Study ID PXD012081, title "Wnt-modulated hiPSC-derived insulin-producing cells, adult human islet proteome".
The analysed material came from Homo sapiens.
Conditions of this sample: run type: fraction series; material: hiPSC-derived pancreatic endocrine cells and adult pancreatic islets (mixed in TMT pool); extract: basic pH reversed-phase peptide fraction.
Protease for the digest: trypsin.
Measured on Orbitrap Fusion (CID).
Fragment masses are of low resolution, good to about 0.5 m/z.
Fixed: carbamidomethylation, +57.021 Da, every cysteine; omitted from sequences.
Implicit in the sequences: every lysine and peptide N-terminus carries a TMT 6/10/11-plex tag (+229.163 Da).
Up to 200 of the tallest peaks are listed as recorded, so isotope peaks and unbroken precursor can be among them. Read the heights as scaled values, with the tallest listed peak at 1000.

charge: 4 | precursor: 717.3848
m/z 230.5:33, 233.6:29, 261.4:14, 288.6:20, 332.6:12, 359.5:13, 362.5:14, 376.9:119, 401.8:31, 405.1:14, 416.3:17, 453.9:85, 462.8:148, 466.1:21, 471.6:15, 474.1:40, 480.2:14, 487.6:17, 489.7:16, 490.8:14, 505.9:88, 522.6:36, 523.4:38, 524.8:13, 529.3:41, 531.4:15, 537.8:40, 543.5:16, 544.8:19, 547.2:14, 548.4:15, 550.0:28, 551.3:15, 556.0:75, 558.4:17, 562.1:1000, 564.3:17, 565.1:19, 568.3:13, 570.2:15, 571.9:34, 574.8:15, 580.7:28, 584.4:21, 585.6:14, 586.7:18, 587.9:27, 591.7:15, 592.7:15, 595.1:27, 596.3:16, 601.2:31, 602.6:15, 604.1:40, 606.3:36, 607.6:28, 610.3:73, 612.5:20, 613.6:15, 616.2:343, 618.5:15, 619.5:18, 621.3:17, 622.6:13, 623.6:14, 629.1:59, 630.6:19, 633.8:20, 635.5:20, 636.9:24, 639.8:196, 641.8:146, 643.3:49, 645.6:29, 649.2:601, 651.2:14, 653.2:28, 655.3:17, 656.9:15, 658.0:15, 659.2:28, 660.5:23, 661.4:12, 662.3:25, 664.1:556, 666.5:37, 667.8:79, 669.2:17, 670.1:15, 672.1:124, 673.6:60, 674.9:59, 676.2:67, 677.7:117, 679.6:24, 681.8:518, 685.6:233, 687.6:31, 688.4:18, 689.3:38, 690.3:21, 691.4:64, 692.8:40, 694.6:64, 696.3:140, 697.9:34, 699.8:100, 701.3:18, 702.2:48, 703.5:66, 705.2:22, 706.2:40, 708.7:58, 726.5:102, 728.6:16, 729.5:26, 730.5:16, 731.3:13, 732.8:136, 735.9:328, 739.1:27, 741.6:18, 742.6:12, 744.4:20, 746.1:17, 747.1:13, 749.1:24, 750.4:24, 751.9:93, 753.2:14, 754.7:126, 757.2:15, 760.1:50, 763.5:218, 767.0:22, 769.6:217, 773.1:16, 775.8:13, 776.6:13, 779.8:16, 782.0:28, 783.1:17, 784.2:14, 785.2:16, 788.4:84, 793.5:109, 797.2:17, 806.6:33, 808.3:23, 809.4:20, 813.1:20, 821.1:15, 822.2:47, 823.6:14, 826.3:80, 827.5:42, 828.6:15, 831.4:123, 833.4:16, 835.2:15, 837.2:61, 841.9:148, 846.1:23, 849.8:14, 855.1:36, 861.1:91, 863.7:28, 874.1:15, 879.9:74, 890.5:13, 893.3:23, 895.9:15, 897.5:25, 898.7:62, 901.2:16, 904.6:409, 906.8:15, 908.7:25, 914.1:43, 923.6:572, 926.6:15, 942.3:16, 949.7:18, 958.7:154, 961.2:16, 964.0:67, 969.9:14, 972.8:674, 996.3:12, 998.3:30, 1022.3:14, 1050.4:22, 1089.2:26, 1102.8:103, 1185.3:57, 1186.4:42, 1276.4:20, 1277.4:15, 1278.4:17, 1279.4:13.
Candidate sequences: {"EALEHKDREDYVPYTGEK": "95%"}
Formula: C119[13C]12H203N28[15N]3O40 | Error: -0.6 ppm | Cleavages seen: 6 of 17 | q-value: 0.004 | Protein's organism: Homo sapiens | Neutral mass: 2865.510 Da | Residues whose order the peaks leave open: E1-E4, H5-D7, R8-V12, G16-K18
Annotation: 562.1 y3, 826.3 y5, 923.6 y6, 793.5 y11++, 672.1 b4, 972.8 b12++, 1102.8 b14++, 808.3 y5-H2O, 641.8 y9-H2O++ or b7++, 841.9 y12-H2O++ or b10++, 827.5 y5 iso1